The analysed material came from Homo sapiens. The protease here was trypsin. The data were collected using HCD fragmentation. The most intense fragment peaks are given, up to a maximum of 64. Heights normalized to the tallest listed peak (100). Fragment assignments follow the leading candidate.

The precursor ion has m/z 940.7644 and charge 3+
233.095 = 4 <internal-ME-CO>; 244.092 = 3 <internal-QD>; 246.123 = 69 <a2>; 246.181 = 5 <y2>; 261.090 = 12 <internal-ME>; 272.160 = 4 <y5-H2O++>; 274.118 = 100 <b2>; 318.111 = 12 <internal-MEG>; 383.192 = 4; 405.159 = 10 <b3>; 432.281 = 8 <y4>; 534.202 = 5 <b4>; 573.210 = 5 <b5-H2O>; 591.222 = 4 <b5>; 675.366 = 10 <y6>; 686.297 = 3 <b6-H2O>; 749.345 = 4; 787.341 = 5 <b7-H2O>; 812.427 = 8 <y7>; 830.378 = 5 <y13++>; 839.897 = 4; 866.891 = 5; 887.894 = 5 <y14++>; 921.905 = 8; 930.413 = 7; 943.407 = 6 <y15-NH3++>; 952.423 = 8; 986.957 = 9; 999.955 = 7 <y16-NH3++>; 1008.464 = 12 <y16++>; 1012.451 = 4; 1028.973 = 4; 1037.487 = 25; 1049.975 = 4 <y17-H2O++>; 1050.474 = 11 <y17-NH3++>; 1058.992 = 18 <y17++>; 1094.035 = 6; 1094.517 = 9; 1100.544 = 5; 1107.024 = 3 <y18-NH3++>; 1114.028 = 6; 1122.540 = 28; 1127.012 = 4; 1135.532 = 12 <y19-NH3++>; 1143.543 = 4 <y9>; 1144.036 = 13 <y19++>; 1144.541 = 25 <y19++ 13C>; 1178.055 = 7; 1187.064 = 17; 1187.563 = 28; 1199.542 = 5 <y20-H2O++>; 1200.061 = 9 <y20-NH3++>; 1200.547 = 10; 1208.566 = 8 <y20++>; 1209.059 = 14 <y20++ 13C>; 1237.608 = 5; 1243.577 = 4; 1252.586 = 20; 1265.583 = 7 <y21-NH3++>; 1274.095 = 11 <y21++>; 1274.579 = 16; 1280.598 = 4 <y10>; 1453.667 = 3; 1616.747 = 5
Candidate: SWMEGLTLQDYSEHC(+57.02)K(+43.01)HNESVVK, near certain, 98%
Modified residues: carbamidomethylation on C15 and carbamylation on K16
Molecular formula: C120H182N34O41S2
Calculated mass: 2819.2643 Da
Protein match: 26S proteasome non-ATPase regulatory subunit 14 (PSMD14, O00487)
Species: Homo sapiens
Observed mass: 2819.271 Da
Order taken from the database: S1-W2, L8-Q9, Y11-E13, C15-K16, N18-E19, S20-V21, V22-K23